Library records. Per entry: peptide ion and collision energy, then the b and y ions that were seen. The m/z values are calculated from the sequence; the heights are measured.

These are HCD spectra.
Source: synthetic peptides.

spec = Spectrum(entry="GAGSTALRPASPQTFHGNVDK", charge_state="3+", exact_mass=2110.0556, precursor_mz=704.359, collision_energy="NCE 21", msms={571.783: (100, "y10^2"), 833.937: (50, "y15^2"), 869.455: (50, "y16^2"), 919.979: (100, "y17^2"), 992.006: (50, "y19^2")})

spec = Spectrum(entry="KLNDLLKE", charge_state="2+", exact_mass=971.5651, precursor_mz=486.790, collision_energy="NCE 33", msms={148.060: (44, "y1"), 242.186: (50, "b2"), 276.155: (100, "y2"), 356.229: (11, "b3"), 389.239: (17, "y3"), 471.256: (33, "b4"), 502.324: (11, "y4"), 584.340: (39, "b5"), 617.350: (6, "y5"), 697.424: (56, "b6"), 731.393: (33, "y6"), 844.477: (33, "y7")})

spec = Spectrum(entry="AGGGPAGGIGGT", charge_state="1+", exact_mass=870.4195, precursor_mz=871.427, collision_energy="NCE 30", msms={243.109: (16, "b4"), 340.162: (42, "b5"), 411.199: (60, "b6"), 461.235: (27, "y6"), 468.220: (37, "b7"), 525.242: (94, "b8"), 629.325: (66, "y8"), 638.326: (100, "b9"), 686.347: (23, "y9"), 695.347: (29, "b10"), 743.368: (16, "y10"), 752.369: (26, "b11")})

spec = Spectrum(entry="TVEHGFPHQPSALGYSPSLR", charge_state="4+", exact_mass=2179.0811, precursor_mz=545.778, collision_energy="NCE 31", msms={175.119: (9, "y1"), 201.123: (10, "b2"), 236.648: (36, "y4^2"), 280.164: (11, "y5^2"), 288.203: (4, "y2"), 375.235: (25, "y3"), 453.217: (4, "b8^2"), 467.225: (7, "b4"), 472.288: (100, "y4"), 517.246: (28, "b9^2"), 524.246: (3, "b5"), 559.320: (51, "y5"), 565.773: (4, "b10^2"), 570.274: (4, "b16^3"), 609.289: (17, "b11^2"), 644.807: (34, "b12^2"), 671.315: (12, "b6"), 701.349: (12, "b13^2"), 722.383: (9, "y6"), 729.860: (52, "b14^2"), 768.367: (1, "b7"), 779.405: (19, "y7"), 811.392: (4, "b15^2"), 905.426: (9, "b8"), 1033.485: (20, "b9")})

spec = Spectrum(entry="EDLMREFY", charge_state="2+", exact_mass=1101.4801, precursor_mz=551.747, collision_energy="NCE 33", msms={182.081: (100, "y1"), 245.077: (26, "b2"), 329.150: (11, "y2"), 358.161: (6, "b3"), 614.293: (55, "y4"), 645.302: (7, "b5"), 745.334: (80, "y5"), 774.345: (18, "b6"), 858.418: (53, "y6"), 921.413: (19, "b7"), 973.445: (17, "y7")})

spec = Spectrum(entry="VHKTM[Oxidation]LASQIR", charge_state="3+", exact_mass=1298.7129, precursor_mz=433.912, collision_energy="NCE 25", msms={175.119: (9, "y1"), 237.135: (26, "b2"), 252.150: (4, "y4^2"), 288.203: (7, "y2"), 307.160: (4, "b5^2"), 363.702: (11, "b6^2"), 399.221: (17, "b7^2"), 416.262: (13, "y3"), 503.294: (100, "y4"), 532.300: (80, "y9^2"), 574.331: (46, "y5"), 600.830: (93, "y10^2"), 613.313: (2, "b5"), 687.415: (11, "y6"), 935.498: (6, "y8")})

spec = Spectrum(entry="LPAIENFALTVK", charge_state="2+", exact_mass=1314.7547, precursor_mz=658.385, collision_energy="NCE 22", msms={147.113: (4, "y1"), 211.144: (12, "b2"), 246.181: (3, "y2"), 282.181: (14, "b3"), 347.229: (5, "y3"), 395.265: (11, "b4"), 460.313: (3, "y4"), 524.308: (5, "b5"), 531.350: (3, "y5"), 553.316: (3, "y10^2"), 601.843: (100, "y11^2"), 678.419: (3, "y6"), 792.461: (8, "y7"), 856.456: (2, "b8"), 921.504: (24, "y8"), 969.540: (2, "b9"), 1034.588: (11, "y9"), 1105.625: (21, "y10"), 1202.678: (3, "y11")})

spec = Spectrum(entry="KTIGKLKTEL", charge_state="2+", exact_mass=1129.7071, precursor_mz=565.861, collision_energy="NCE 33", msms={132.102: (23, "y1"), 230.150: (30, "b2"), 261.145: (9, "y2"), 343.234: (14, "b3"), 362.192: (14, "y3"), 400.255: (11, "b4"), 435.792: (11, "b8^2"), 451.289: (14, "y8^2"), 490.287: (52, "y4"), 501.813: (20, "y9^2"), 528.350: (30, "b5"), 603.371: (36, "y5"), 641.434: (48, "b6"), 731.466: (14, "y6"), 769.529: (30, "b7"), 788.488: (100, "y7"), 870.577: (11, "b8"), 901.572: (100, "y8"), 1002.619: (89, "y9")})

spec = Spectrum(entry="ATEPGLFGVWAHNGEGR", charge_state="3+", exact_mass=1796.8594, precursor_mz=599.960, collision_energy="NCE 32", msms={173.092: (29, "b2"), 175.119: (5, "y1"), 181.095: (3, "y3^2"), 232.140: (26, "y2"), 302.135: (4, "b3"), 335.157: (18, "y6^2"), 361.183: (3, "y3"), 370.675: (10, "y7^2"), 418.204: (15, "y4"), 456.209: (1, "b5"), 463.715: (35, "y8^2"), 513.249: (10, "y9^2"), 532.247: (35, "y5"), 541.760: (63, "y10^2"), 569.293: (1, "b6"), 615.294: (76, "y11^2"), 669.306: (49, "y6"), 671.836: (15, "y12^2"), 700.347: (37, "y13^2"), 740.343: (53, "y7"), 748.873: (100, "y14^2"), 813.395: (4, "y15^2"), 926.423: (51, "y8"), 1025.491: (8, "y9"), 1082.513: (26, "y10"), 1229.581: (13, "y11"), 1399.687: (1, "y13")})

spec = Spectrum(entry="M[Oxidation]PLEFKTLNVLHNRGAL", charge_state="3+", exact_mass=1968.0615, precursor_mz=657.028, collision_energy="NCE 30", msms={132.102: (6, "y1"), 245.095: (19, "b2"), 334.185: (32, "y6^2"), 358.180: (22, "b3"), 390.727: (16, "y7^2"), 416.262: (5, "y4"), 440.262: (7, "y8^2"), 487.222: (10, "b4"), 488.762: (2, "b8^2"), 497.283: (12, "y9^2"), 530.305: (35, "y5"), 545.784: (3, "b9^2"), 553.825: (7, "y10^2"), 595.318: (8, "b10^2"), 604.349: (30, "y11^2"), 634.291: (4, "b5"), 651.860: (2, "b11^2"), 667.363: (100, "y6"), 720.389: (2, "b12^2"), 741.931: (32, "y13^2"), 762.385: (2, "b6"), 780.448: (52, "y7"), 806.452: (34, "y14^2"), 855.461: (1, "b14^2"), 862.994: (22, "y15^2"), 879.516: (13, "y8"), 911.520: (22, "y16^2"), 919.491: (1, "b16^2"), 976.517: (2, "b8"), 993.559: (17, "y9"), 1090.560: (3, "b9"), 1106.643: (5, "y10"), 1189.629: (2, "b10"), 1207.691: (8, "y11"), 1335.786: (2, "y12")})

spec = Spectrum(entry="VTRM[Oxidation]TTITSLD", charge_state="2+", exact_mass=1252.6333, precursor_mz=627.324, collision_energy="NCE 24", msms={134.045: (5, "y1"), 201.123: (59, "b2"), 247.129: (100, "y2"), 334.161: (38, "y3"), 353.681: (3, "b6^2"), 357.224: (3, "b3"), 410.223: (20, "b7^2"), 435.209: (54, "y4"), 460.747: (26, "b8^2"), 504.260: (67, "b4"), 548.293: (8, "y5"), 560.805: (28, "b10^2"), 605.308: (8, "b5"), 706.355: (18, "b6"), 819.439: (82, "b7"), 920.487: (56, "b8"), 1007.519: (72, "b9"), 1053.525: (3, "y9"), 1120.603: (3, "b10")})